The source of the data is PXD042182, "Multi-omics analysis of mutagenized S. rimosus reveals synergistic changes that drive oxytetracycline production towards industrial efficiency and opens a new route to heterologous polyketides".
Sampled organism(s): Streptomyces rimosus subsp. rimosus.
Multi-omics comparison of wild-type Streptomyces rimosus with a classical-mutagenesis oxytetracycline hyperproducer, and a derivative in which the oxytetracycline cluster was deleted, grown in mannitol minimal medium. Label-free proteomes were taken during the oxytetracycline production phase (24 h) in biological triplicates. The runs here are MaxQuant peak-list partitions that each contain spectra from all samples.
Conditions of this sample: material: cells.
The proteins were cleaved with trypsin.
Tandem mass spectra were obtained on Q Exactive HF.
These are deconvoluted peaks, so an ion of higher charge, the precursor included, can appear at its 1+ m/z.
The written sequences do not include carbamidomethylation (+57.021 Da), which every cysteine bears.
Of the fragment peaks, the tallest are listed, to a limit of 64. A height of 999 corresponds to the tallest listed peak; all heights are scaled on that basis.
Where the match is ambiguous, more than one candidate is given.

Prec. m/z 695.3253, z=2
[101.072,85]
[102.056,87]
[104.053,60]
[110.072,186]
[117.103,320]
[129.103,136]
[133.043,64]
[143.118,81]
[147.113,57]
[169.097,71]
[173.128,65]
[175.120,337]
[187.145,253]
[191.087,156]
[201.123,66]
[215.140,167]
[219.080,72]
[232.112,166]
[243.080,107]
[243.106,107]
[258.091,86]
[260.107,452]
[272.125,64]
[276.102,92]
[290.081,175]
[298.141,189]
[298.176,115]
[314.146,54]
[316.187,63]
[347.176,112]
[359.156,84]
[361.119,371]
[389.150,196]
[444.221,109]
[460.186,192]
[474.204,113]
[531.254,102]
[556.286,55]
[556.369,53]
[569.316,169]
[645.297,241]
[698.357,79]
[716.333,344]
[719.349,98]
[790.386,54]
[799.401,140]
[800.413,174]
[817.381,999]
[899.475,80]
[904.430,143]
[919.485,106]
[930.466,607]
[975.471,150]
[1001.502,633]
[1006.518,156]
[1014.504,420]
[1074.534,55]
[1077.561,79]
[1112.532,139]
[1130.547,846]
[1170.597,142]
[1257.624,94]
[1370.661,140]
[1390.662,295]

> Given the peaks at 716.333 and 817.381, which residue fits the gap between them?
The spacing comes out at 101.048. That corresponds to threonine (T), residue mass 101.048.

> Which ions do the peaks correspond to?
y1 +R = 175.120 | y4 +GPD = 444.221 | y5 +S = 531.254 | y6 +N = 645.297 | y7 +A = 716.333 | y8 +T = 817.381 | y9 +L = 930.466 | y10 +A = 1001.502 | y11 +E = 1130.547 | b2 +VC = 260.107 | b3 +E = 389.150 | b4 +A = 460.186 | y6-H2O^2 = 314.146 | y11-H2O = 1112.532 | a2 = 232.112 | LT-CO internal = 187.145 | LT internal = 215.140 | CE internal = 290.081 | CEA internal = 361.119 | CEAL internal = 474.204 | immonium E = 102.056 | immonium C(cam) = 133.043

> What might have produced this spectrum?
VCEALTANSGPDR
Certainty: 99%

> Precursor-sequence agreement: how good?
Calculation gives m/z 695.3250, hence an error of +0.4 ppm.

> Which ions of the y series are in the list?
y1, y4, y5, y6, y7, y8, y9, y10 and y11.

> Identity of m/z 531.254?
The ion y5 accounts for m/z 531.254: the last 5 residues (SGPDR), charge 1+.

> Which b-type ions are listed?
b2, b3 and b4.